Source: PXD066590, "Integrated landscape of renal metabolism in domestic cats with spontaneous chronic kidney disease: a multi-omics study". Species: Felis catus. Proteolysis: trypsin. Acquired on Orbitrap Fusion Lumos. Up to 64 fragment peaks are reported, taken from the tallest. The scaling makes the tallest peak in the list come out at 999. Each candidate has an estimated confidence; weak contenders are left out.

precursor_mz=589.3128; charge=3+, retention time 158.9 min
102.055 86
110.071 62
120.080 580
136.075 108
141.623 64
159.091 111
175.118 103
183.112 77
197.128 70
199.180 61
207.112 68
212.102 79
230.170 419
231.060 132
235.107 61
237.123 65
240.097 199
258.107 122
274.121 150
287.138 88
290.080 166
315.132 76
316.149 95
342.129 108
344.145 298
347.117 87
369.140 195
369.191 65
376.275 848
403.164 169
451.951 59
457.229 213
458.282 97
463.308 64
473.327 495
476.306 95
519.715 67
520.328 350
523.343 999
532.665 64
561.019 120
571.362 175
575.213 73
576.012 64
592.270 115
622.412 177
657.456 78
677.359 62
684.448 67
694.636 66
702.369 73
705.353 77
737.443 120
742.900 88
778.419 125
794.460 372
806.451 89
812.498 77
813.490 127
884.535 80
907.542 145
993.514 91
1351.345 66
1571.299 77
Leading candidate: DDLIIC(cam)EIGDVFK(tmt)
Conf.: confident, 99%
Calculated monoisotopic mass: 1764.9171 Da
Mass error: -0.3 ppm
Cleavages seen: 9 of 12
Species: Felis catus
Peak labels: y1 = 376.275, y2 = 523.343, y3 = 622.412, y4 = 737.443, y5 = 794.460, y6 = 907.542, b2 = 231.060, b3 = 344.145, b4 = 457.229, a3 = 316.149, internal-IC(cam) = 274.121, internal-C(cam)E = 290.080, internal-IC(cam)E = 403.164, imm. E = 102.055, imm. F = 120.080, whole tag = 230.170